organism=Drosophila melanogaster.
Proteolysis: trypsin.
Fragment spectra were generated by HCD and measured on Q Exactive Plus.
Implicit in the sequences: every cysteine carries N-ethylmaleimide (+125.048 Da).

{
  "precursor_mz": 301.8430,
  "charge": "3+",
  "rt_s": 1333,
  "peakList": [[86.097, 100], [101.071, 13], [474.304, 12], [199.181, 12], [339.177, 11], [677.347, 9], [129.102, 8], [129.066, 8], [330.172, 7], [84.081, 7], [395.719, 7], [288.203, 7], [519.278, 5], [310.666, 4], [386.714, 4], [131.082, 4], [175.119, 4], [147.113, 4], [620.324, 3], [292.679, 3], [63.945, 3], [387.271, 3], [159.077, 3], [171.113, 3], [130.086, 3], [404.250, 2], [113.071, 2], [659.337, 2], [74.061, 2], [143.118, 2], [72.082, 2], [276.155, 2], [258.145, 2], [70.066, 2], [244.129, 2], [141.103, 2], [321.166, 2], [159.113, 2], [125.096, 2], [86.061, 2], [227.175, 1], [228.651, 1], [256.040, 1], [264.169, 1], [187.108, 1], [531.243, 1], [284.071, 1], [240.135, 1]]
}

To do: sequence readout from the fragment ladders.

Neutral precursor mass: 902.507 Da, from m/z 301.8430 at charge 3+.

The y ladder begins at 19.018 (water plus a proton) and is read from the C-terminus:
y1 147.113: +128.095 = K
y2 276.155: +129.042 = E
y3 404.250: +128.095 = K
y4 519.278: +115.028 = D
y5 620.324: +101.046 = T
y6 677.347: +57.023 = G
Spacing between the final y ion and MH+: 226.17 = possibly L/I + L/I

That gives <gap 226.17>GTDKEK; these steps do not settle the rest.

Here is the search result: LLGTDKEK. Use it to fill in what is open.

- LL: calculated 226.168, observed 226.17
Calculated mass 902.507 Da; observed 902.507 Da.

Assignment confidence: confident
Fragment annotation: 74.06 [y1++] | 84.08 [Imm-K-NH3] | 86.10 [Imm-L/I] | 129.10 [y1-H2O] | 130.09 [y1-NH3] | 131.08 [int GT-CO] | 143.12 [int LG-CO] | 147.11 [y1] | 159.08 [int GT] | 171.11 [int LG] | 199.18 [a2] | 227.18 [b2] | 244.13 [int DK] | 258.15 [y2-H2O] | 276.16 [y2] | 310.67 [y5++] | 330.17 [y6-H2O++] | 339.18 [y6++] | 386.71 [y7-H2O++] | 395.72 [y7++] | 404.25 [y3] | 519.28 [y4] | 620.32 [y5] | 659.34 [y6-H2O] | 677.35 [y6]